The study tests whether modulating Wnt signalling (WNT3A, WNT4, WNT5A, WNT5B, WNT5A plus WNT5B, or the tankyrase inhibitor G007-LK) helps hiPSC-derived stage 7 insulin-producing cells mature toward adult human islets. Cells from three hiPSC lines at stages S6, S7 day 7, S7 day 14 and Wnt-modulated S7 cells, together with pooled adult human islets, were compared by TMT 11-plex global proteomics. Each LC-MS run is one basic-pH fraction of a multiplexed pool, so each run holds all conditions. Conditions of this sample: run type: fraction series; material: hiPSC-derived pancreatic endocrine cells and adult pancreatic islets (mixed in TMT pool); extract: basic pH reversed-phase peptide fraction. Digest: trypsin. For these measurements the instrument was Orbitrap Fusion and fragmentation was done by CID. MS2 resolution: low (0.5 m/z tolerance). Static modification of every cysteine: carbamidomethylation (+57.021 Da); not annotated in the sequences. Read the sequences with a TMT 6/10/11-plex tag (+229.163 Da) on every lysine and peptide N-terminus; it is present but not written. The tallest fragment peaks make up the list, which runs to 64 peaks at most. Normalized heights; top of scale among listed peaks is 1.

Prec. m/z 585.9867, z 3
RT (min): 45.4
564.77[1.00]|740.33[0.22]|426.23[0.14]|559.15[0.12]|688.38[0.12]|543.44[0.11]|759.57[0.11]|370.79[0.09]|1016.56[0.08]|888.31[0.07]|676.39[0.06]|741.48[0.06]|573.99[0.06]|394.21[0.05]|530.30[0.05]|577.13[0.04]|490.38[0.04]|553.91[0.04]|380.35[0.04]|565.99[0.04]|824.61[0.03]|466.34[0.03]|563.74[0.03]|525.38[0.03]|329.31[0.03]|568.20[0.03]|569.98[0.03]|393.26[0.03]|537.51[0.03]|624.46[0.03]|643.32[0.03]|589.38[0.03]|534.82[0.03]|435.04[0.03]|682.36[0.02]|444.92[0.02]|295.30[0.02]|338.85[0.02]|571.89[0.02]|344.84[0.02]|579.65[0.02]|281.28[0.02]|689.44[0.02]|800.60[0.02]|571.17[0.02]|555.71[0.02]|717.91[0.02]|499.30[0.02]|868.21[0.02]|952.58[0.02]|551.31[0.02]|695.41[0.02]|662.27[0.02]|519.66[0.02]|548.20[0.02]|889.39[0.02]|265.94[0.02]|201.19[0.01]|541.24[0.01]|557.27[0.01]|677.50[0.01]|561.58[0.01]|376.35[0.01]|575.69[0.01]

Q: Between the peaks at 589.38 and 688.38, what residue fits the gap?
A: The step is 99.00; valine (V) has residue mass 99.07 and matches it.

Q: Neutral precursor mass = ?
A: By the relation M = (m/z − 1.00728) × 3, M is 1754.938 Da.

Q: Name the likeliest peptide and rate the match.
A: M(ox)LVVAEQPLHAM(ox)R
Estimated confidence: 0.99
Other possibilities: n/a

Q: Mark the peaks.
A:
740.33,y6
688.38,b4
759.57,b5
370.79,y6^2
1016.56,b7
530.30,y4
393.26,y3
643.32,y5
589.38,b3
534.82,y9^2
444.92,b6^2
689.44,b4 isotope

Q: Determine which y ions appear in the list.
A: y3, y4, y5, y6 and y9.